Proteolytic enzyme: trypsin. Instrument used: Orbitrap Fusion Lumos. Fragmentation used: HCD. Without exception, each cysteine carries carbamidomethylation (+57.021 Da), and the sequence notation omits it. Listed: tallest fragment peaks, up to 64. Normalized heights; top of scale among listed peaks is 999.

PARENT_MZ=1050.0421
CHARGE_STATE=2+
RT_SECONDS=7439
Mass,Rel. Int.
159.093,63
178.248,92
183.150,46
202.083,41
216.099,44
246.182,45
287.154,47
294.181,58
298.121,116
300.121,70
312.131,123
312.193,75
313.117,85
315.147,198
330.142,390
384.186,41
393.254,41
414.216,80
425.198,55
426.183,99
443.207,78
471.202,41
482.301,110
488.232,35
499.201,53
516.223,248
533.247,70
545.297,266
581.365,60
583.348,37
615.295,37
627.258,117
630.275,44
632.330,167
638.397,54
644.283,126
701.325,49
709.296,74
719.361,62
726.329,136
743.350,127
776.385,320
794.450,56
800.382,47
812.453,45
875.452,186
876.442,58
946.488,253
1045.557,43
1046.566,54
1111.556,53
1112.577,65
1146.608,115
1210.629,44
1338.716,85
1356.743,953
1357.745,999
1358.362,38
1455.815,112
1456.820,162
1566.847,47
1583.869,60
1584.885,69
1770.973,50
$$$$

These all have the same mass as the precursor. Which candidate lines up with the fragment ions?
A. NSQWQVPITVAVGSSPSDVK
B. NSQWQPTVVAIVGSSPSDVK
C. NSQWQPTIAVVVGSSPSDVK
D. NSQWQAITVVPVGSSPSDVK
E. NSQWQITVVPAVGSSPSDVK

Result: A, NSQWQVPITVAVGSSPSDVK.

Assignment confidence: 99%
Peak labels:
* 246.182 = y2 +VK
* 545.297 = y5 +PSD
* 632.330 = y6 +S
* 719.361 = y7 +S
* 776.385 = y8 +G
* 875.452 = y9 +V
* 946.488 = y10 +A
* 1045.557 = y11 +V
* 1146.608 = y12 +T
* 1356.743 = y14 +PI
* 1455.815 = y15 +V
* 1583.869 = y16 +Q
* 202.083 = b2 +NS
* 330.142 = b3 +Q
* 516.223 = b4 +W
* 644.283 = b5 +Q
* 743.350 = b6 +V
* 1566.847 = y16-NH3
* 312.131 = b3-H2O
* 313.117 = b3-NH3
* 499.201 = b4-NH3
* 627.258 = b5-NH3
* 726.329 = b6-NH3
* 216.099 = int(SQ)
* 287.154 = int(QW-CO)
* 294.181 = int(PIT-H2O)
* 300.121 = int(PSD)
* 312.193 = int(PIT)
* 315.147 = int(QW)
* 414.216 = int(WQV)
* 443.207 = int(QWQ)
* 482.301 = int(PITVA)
* 581.365 = int(PITVAV)
* 159.093 = W immonium
* 1046.566 = y11 iso1
* 1357.745 = y14 iso1
* 1456.820 = y15 iso1
* 1584.885 = y16 iso1